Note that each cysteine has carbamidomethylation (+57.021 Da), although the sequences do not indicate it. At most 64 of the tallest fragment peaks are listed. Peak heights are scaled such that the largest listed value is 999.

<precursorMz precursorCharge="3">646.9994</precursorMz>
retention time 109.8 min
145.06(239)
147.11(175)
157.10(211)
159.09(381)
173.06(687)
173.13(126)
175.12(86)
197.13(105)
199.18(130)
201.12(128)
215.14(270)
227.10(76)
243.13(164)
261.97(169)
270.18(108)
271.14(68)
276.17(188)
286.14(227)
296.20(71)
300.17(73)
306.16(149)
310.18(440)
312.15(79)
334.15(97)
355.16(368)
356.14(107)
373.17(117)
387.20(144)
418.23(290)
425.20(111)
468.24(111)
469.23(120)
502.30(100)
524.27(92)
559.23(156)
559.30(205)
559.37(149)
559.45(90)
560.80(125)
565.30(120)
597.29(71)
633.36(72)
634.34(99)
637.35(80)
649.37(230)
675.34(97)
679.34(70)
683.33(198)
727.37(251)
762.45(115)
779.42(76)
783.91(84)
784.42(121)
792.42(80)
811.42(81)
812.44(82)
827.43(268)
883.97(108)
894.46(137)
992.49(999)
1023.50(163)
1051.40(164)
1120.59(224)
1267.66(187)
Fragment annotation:
ion	m/z
y1 +K	147.11
y2 +Y	310.18
y3 +D	425.20
y4 +V	524.27
y8	992.49
y9 +K	1120.59
y9^2	560.80
y10 +F	1267.66
y11^2 +W	727.37
y12^2 +L	783.91
y13^2 +S	827.43
y14^2 +I	883.97
b1 +[Carbamyl]-E	173.06
b2 +I	286.14
b3 +S	373.17
b3-H2O	355.16
b4-H2O	468.24
a1	145.06
internal IS-CO	173.13
internal IS	201.12
internal EL-CO	215.14
internal PE	227.10
internal EL	243.13
internal FK	276.17
internal LW	300.17
internal WF-CO	306.16
internal WF	334.15
internal PEE	356.14
internal SLW	387.20
internal PEEL	469.23
internal PEELVD	683.33
Imm-W	159.09
y12^2+i	784.42
Candidate: [Carbamyl]-EISLWFKPEELVDYK
Estimated probability: 0.99
Calculated monoisotopic mass: 1937.9775 Da
Precursor error: -0.6 ppm
Source protein: Nucleoside diphosphate kinase B (NME2, P22392)

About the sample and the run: The sample is from Homo sapiens. Sample conditions: strain: NB4; material: cells; medium: RPMI-1640; method: label-free nanoLC-MS/MS, Q Exactive, Top10 HCD. Proteins were subjected to digestion with trypsin. Ions fragmented via HCD.